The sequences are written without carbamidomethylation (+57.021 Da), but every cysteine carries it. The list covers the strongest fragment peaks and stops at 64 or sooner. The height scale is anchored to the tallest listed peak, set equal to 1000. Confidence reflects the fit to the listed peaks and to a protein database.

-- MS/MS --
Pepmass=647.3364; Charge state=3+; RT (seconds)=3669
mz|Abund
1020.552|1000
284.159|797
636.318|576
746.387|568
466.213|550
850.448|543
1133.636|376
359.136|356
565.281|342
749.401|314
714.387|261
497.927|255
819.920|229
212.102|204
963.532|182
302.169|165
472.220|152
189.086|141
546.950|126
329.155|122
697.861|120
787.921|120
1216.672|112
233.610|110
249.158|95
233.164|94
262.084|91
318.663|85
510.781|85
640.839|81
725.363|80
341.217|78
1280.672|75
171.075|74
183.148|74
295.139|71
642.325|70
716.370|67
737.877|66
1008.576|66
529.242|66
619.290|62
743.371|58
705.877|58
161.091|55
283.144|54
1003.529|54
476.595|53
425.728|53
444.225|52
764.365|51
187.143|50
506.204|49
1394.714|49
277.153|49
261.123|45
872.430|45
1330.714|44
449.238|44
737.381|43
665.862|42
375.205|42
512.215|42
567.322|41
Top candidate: STIFPNM[Oxidation]IGLTIAVHN[Ammonia-loss]GR, 0.70; other, 0.30
Observed mass: 1938.987 Da
Assignments:
m/z 161.091: a2
m/z 171.075: b2-H2O
m/z 189.086: b2
m/z 212.102: internal PN
m/z 233.610: y4++
m/z 261.123: internal M[Oxidation]I
m/z 262.084: internal NM[Oxidation]
m/z 283.144: y5++
m/z 284.159: b3-H2O
m/z 302.169: b3
m/z 318.663: y6++
m/z 329.155: y3
m/z 359.136: internal PNM[Oxidation]
m/z 375.205: y7++
m/z 425.728: y8++
m/z 449.238: b4
m/z 466.213: y4
m/z 472.220: internal PNM[Oxidation]I
m/z 506.204: internal FPNM[Oxidation]
m/z 510.781: y10++
m/z 529.242: internal PNM[Oxidation]IG
m/z 546.950: y15+++
m/z 565.281: y5
m/z 567.322: y11++
m/z 619.290: y6-NH3
m/z 636.318: y6
m/z 640.839: y12++
m/z 642.325: b6-H2O
m/z 665.862: y13-CH4SO++
m/z 697.861: y13++
m/z 714.387: y14-CH4SO++
m/z 737.381: y14-H2O++
m/z 737.877: y14-NH3++
m/z 743.371: b7-CH4SO
m/z 746.387: y14++
m/z 749.401: y7
m/z 787.921: y15-CH4SO++
m/z 819.920: y15++
m/z 850.448: y8
m/z 963.532: y9
m/z 1003.529: y10-NH3
m/z 1020.552: y10
m/z 1133.636: y11
m/z 1216.672: y12-CH4SO
m/z 1280.672: y12
m/z 1330.714: y13-CH4SO
m/z 1394.714: y13

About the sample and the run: Protease used: trypsin. Measured on Orbitrap Fusion Lumos (HCD).